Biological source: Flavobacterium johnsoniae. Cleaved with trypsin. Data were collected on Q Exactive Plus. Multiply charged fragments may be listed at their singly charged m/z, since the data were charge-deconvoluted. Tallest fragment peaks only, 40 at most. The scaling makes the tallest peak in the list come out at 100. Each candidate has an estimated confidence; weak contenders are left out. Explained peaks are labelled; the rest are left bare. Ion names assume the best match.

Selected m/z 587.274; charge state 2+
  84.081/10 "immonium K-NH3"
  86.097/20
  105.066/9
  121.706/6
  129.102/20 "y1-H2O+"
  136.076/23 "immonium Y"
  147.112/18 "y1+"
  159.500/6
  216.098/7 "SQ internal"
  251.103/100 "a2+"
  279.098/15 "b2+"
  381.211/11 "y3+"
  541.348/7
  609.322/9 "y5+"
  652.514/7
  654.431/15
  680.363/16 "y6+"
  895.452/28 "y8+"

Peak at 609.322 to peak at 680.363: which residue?
The distance between the peaks is 71.041, which fits the residue mass of alanine (A), 71.037.

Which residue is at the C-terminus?
Lysine, K.

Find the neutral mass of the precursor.
Result 1172.533 Da; calc: (m/z − 1.00728) × 2.

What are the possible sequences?
1. DYSQAVEAYK (confidence 0.99)

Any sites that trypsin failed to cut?
No site was missed.